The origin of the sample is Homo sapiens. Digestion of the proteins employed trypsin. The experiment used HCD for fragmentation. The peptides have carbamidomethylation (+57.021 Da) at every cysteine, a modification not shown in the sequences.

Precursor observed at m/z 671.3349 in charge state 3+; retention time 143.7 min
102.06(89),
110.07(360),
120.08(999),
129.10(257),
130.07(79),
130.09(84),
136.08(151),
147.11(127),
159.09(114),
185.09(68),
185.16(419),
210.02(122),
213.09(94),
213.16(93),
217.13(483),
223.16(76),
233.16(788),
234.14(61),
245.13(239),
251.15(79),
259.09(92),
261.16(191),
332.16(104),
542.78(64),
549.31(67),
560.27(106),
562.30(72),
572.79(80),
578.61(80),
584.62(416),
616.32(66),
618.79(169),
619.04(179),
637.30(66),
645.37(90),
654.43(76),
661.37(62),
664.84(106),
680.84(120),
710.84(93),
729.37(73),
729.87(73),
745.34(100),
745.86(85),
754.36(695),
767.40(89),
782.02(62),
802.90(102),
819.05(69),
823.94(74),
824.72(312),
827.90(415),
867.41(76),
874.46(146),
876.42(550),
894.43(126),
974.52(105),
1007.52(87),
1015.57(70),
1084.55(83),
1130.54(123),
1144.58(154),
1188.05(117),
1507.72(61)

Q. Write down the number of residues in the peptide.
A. Number of residues: 16.

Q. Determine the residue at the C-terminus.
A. E = glutamate.

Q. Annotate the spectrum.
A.
894.43  y7
1007.52  y8
1144.58  y9
572.79  y9^2+
637.30  y10^2+
710.84  y11^2+
1507.72  y12
754.36  y12^2+
827.90  y13^2+
876.42  y14^2+
584.62  y14^3+
261.16  b2
259.09  y2-18
867.41  y14-18^2+
233.16  a2
217.13  internal PF-28
223.16  internal HI-28
245.13  internal PF
251.15  internal HI
332.16  internal PFS
102.06  imm E
110.07  imm H
120.08  imm F

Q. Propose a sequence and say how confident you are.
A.
#1 FLPFSFEHIREGKFEE 99%